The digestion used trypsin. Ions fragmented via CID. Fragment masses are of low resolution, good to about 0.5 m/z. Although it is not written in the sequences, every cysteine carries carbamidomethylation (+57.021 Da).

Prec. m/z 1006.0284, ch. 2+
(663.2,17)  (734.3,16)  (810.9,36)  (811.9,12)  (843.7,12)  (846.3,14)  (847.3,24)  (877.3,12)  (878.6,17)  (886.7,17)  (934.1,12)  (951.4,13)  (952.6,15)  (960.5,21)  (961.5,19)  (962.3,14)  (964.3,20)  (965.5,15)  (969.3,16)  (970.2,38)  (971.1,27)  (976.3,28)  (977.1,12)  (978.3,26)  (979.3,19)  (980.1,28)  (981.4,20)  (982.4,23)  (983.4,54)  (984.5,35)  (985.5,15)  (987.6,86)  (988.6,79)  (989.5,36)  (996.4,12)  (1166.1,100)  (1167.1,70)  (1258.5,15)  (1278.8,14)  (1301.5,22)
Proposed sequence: AIASICHGQLILAAADCVK
Probability: 90%
Calculated mass: 2010.0391 Da; Mass error: +1.6 ppm; Matched intensity: 10%; Bonds covered: 6 of 18; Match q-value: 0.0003; Measured neutral mass: 2010.042 Da; Residues whose order the peaks leave open: A1-A3, S4-H7, G8-L10, A14-K19
Assigned peaks: 847.3 y8, 960.5 y9, 663.2 y6, 878.6 y16++, 734.3 y7, 1258.5 y12